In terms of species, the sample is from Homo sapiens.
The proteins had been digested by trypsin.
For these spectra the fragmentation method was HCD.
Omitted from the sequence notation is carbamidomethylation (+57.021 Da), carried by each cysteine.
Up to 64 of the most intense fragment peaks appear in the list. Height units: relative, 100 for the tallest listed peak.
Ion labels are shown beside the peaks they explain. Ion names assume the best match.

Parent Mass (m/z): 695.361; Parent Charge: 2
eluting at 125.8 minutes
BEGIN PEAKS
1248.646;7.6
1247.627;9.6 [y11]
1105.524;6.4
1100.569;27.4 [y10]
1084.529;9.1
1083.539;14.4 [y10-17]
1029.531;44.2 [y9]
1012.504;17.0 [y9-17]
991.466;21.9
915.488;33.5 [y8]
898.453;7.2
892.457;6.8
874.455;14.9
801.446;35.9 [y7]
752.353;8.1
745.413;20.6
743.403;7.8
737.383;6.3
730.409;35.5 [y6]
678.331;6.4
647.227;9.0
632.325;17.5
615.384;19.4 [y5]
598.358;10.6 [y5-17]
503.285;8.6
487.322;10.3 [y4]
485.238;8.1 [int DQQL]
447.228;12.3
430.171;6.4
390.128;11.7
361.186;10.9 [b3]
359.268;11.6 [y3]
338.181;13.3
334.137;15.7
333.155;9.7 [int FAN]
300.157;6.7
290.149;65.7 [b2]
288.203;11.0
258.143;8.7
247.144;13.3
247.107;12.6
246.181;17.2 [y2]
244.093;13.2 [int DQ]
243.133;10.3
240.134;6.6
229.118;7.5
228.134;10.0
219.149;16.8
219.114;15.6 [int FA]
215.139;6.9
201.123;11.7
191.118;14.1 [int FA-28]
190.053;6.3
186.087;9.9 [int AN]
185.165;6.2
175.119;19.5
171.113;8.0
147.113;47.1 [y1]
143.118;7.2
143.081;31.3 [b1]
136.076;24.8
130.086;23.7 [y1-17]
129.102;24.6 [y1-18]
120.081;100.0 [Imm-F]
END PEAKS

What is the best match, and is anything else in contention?
1) (carb)-VFANNADQQLVK, 0.90

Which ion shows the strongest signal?
Ion: Imm-F. m/z: 120.081. Corresponds to the immonium ion of phenylalanine.

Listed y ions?
y1, y2, y3, y4, y5, y6, y7, y8, y9, y10 and y11.

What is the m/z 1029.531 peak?
At m/z 1029.531: y9, corresponding to the last 9 residues (NNADQQLVK), charge 1+.